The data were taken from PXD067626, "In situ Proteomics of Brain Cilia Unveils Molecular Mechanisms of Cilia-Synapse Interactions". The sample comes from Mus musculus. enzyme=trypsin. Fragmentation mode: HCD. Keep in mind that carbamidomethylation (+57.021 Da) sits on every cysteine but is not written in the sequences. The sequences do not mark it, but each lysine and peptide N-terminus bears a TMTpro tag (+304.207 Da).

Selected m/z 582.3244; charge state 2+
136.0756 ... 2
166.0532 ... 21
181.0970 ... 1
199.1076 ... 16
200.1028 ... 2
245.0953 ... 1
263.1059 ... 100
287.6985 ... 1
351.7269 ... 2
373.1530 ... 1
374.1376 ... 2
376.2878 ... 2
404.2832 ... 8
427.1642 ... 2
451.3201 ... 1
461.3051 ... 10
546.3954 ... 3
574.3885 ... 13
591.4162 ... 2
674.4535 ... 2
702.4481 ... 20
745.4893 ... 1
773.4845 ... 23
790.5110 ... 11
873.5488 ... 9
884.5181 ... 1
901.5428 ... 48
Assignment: VGLQAQPM[+15.9949]
Assignment confidence: 0.99
Lower-ranked matches: nothing close
Modifications: oxidation on M8 | Calculated mass: 1162.6341 Da | Precursor mass error: +0.1 ppm | Explained intensity: 93% | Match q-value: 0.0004 | From protein: Ankyrin-2 (Ank2, Q8C8R3) | Location: 1161-1168 | Organism: Mus musculus | Observed mass: 1162.634 Da | Order taken from the database: none
Peak assignments: y1 at 166.0532, y2 at 263.1059, b1 at 404.2832, b2 at 461.3051, b3 at 574.3885, b4 at 702.4481, b5 at 773.4845, b6 at 901.5428, y2-CH4SO at 199.1076, y2-H2O at 245.0953, y3-H2O at 373.1530, y3-NH3 at 374.1376, b6-NH3 at 884.5181, a1 at 376.2878, a3 at 546.3954, a4 at 674.4535, a5 at 745.4893, a6 at 873.5488, internal QA at 200.1028